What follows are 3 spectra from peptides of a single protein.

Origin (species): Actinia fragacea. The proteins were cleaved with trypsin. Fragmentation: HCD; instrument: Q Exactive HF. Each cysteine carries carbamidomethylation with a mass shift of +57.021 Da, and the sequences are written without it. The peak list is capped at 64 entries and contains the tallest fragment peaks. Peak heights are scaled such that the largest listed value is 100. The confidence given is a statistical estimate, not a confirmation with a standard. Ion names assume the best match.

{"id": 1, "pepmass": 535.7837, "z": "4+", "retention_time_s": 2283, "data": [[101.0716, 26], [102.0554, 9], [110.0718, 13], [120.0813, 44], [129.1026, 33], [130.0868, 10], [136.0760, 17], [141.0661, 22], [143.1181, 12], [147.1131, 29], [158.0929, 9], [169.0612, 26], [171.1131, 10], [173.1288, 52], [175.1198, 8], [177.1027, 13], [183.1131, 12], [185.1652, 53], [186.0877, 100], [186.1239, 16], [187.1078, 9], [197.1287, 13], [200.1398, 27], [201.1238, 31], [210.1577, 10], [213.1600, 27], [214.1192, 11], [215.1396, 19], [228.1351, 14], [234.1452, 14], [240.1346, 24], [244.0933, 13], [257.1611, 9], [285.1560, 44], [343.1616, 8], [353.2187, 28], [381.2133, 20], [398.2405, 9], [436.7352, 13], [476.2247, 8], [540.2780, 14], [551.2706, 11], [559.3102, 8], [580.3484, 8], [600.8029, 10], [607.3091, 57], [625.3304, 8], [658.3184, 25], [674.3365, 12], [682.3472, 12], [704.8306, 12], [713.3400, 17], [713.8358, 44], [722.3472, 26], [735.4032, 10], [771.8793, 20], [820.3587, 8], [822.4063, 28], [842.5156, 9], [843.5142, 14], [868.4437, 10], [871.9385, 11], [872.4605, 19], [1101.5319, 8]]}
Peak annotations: y1 +K = 147.1131, y2 +S = 234.1452, y3 +F = 381.2133, y5 +PE = 607.3091, y6 +K = 735.4032, y7 +H = 872.4605, y7^2 = 436.7352, y9 +ND = 1101.5319, y9^2 = 551.2706, y10^2 +V = 600.8029, y11^2 +D = 658.3184, y12^2 +Q = 722.3472, y13^2 +V = 771.8793, y14^2 +T = 822.4063, y15^2 +V = 871.9385, b2 +AN = 186.0877, b3 +V = 285.1560, b4 +I = 398.2405, y1-18 = 129.1026, y1-17 = 130.0868, y12-18^2 = 713.3400, y12-17^2 = 713.8358, b2-17 = 169.0612, b6-18 = 580.3484, a2 = 158.0929, a3 = 257.1611, internal-VT-28 = 173.1288, internal-VT-18 = 183.1131, internal-VI-28 = 185.1652, internal-NV-28 = 186.1239, internal-VQ-28 = 200.1398, internal-VT = 201.1238, internal-VI = 213.1600, internal-NV = 214.1192, internal-VQ = 228.1351, internal-QD = 244.0933, internal-VQD = 343.1616, Q immonium = 101.0716, E immonium = 102.0554, H immonium = 110.0718, F immonium = 120.0813
Hits:
#1 ANVIVTVQDVNDHKPEFSK (near certain, 99%)

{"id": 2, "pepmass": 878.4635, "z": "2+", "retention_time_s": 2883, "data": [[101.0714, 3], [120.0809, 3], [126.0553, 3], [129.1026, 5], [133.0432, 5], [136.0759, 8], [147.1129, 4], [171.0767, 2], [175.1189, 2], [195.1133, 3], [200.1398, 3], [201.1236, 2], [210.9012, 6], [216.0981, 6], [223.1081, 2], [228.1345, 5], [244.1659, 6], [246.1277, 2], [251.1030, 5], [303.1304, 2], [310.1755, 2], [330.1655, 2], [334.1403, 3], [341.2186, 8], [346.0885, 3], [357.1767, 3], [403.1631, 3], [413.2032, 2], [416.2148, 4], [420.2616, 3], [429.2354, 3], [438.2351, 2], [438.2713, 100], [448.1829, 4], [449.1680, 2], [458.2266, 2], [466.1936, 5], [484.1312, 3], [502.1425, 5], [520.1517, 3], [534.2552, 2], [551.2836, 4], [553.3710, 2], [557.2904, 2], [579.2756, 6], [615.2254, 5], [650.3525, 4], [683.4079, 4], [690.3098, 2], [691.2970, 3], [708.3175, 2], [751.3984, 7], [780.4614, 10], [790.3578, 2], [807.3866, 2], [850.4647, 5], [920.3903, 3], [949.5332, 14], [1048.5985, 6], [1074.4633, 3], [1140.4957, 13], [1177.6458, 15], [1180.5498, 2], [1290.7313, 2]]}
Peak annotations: y1 +K = 147.1129, y2 +P = 244.1659, y3 +P = 341.2186, y4 +P = 438.2713, y6 +PD = 650.3525, y7 +T = 751.3984, y8 +V = 850.4647, y9 +V = 949.5332, y10 +V = 1048.5985, y11 +E = 1177.6458, y12 +I = 1290.7313, b2 +YS = 251.1030, b4 +TN = 466.1936, b5 +I = 579.2756, b6 +E = 708.3175, b7 +V = 807.3866, y1-18 = 129.1026, y4-18 = 420.2616, b3-18 = 334.1403, b4-18 = 448.1829, b4-17 = 449.1680, b6-18 = 690.3098, b6-17 = 691.2970, b7-17 = 790.3578, a2 = 223.1081, a5 = 551.2836, internal-PP = 195.1133, internal-NI-28 = 200.1398, internal-VT = 201.1236, internal-TN = 216.0981, internal-NI = 228.1345, internal-STN = 303.1304, internal-NIE = 357.1767, internal-VTPD = 413.2032, internal-STNI = 416.2148, internal-TNIE = 458.2266, Y immonium = 136.0759
Hits:
#1 YSTNIEVVVTPDPPPK (near certain, 99%)

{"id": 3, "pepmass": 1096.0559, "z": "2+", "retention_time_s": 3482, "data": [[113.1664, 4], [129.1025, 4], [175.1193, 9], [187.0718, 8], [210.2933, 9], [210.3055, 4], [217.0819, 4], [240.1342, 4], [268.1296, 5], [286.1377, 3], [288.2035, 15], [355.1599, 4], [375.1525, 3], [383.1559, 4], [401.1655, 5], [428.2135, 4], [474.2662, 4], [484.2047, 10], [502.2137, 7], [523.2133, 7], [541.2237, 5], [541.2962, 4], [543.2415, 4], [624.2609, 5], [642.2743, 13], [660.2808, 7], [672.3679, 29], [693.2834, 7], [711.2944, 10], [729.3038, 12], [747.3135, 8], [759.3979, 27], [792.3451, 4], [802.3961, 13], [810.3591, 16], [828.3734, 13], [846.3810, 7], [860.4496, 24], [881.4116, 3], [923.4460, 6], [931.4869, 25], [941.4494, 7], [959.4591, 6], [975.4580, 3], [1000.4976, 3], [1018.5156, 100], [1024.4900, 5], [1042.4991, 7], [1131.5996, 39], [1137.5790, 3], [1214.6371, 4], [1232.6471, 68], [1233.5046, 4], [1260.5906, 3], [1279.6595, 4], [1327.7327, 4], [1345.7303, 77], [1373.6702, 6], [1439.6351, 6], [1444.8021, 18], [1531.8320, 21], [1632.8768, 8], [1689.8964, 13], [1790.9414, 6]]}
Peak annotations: y1 +R = 175.1193, y2 +I = 288.2035, y4 +GE = 474.2662, y6 +PT = 672.3679, y7 +S = 759.3979, y8 +T = 860.4496, y9 +A = 931.4869, y10 +S = 1018.5156, y11 +I = 1131.5996, y12 +T = 1232.6471, y13 +L = 1345.7303, y14 +V = 1444.8021, y15 +S = 1531.8320, y16 +T = 1632.8768, y17 +G = 1689.8964, y18 +T = 1790.9414, b2 +EG = 187.0718, b3 +V = 286.1377, b4 +D = 401.1655, b5 +T = 502.2137, b7 +GT = 660.2808, b8 +S = 747.3135, b9 +V = 846.3810, b10 +L = 959.4591, y10-18 = 1000.4976, y12-18 = 1214.6371, y13-18 = 1327.7327, b3-18 = 268.1296, b4-18 = 383.1559, b5-18 = 484.2047, b6-18 = 541.2237, b7-18 = 642.2743, b8-18 = 729.3038, b9-18 = 828.3734, b10-18 = 941.4494, b11-18 = 1042.4991, internal-DT = 217.0819, internal-DTGT = 375.1525
Hits:
#1 EGVDTGTSVLTISATSPTGEIR (near certain, 99%)

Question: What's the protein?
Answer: Protocadherin-like protein (LOC116305383, A0A6P8IZC5, Actinia tenebrosa).